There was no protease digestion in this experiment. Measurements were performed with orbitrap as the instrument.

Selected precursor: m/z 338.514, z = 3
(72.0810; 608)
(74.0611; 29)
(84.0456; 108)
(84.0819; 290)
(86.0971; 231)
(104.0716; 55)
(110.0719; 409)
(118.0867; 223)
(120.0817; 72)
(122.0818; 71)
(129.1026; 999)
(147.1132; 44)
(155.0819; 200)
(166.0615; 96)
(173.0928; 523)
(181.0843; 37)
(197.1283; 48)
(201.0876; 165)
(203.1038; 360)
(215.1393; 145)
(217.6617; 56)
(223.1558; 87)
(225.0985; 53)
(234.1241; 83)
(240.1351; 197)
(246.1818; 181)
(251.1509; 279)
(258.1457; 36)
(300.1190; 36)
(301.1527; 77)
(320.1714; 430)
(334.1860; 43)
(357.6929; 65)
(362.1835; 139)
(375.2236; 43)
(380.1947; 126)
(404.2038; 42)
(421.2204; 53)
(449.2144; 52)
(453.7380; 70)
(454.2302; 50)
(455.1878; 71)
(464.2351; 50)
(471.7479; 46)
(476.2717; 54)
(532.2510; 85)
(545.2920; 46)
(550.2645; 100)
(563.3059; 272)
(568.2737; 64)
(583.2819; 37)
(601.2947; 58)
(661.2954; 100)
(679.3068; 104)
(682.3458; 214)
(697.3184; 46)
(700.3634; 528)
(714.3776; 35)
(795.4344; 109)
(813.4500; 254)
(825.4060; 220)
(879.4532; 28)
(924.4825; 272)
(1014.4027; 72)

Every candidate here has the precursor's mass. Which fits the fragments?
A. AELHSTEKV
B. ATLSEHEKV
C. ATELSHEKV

(A)
Matches (b and y ions) = 9 for A, 6 for B and 6 for C.

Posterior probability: 99%
Peak labels: 118.0867 y1+ | 246.1818 y2+ | 375.2236 y3+ | 476.2717 y4+ | 563.3059 y5+ | 700.3634 y6+ | 234.1241 y6+++ | 813.4500 y7+ | 471.7479 y8++ | 201.0876 b2+ | 545.2920 y5-H2O+ | 682.3458 y6-H2O+ | 795.4344 y7-H2O+ | 924.4825 y8-H2O+ | 173.0928 a2+ | 223.1558 internal-LH-CO | 225.0985 internal-HS | 240.1351 internal-EK-H2O | 251.1509 internal-LH | 258.1457 internal-EK | 362.1835 internal-ELH-H2O | 380.1947 internal-ELH | 455.1878 internal-HSTE | 72.0810 immonium V | 74.0611 immonium T | 84.0456 immonium E-H2O | 84.0819 immonium K-NH3 | 86.0971 immonium L/I | 110.0719 immonium H